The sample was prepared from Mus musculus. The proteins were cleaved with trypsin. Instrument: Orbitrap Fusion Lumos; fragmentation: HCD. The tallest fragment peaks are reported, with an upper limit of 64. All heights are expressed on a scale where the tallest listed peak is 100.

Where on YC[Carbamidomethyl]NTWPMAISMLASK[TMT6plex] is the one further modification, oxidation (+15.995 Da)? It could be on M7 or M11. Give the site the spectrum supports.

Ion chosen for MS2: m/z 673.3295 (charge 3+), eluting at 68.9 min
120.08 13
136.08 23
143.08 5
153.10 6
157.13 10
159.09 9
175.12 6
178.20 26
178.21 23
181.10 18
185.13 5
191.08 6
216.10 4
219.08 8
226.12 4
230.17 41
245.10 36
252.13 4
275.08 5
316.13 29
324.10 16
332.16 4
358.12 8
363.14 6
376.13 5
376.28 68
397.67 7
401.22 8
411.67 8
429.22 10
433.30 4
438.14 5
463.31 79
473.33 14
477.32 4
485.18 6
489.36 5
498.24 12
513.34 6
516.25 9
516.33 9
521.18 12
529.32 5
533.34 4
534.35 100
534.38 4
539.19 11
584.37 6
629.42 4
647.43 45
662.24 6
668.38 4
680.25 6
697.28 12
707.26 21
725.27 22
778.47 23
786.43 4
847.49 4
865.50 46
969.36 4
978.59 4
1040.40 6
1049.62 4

y5 at 778.47, y6 at 865.50 and b8 at 1040.40 can be matched with the modification on M7, but not with it on M11. The modification is assigned to M7: YC[Carbamidomethyl]NTWPM[Oxidation]AISMLASK[TMT6plex].

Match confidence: very strong
Fragment matches: 534.35 y3; 463.31 y2; 376.28 y1; 865.50 y6; 647.43 y4; 230.17 tag ion; 245.10 internal PM[Oxidation]; 316.13 internal PM[Oxidation]A; 136.08 imm(Y); 778.47 y5; 725.27 b5; 707.26 b5-H2O; 324.10 b2; 697.28 a5; 521.18 b4-H2O; 539.19 b4; 157.13 internal AI-CO; 429.22 internal PM[Oxidation]AI; 516.25 internal PM[Oxidation]AIS; 159.09 imm(W); 516.33 y3-H2O; 219.08 internal M[Oxidation]A; 358.12 internal C[Carbamidomethyl]NT-H2O; 191.08 internal M[Oxidation]A-CO; 1040.40 b8; 185.13 internal AI; 438.14 b3; 376.13 internal C[Carbamidomethyl]NT; 275.08 internal C[Carbamidomethyl]N; 1049.62 y8; 332.16 internal M[Oxidation]AI; 969.36 b7; 978.59 y7; 216.10 internal NT; 629.42 y4-H2O; 847.49 y6-H2O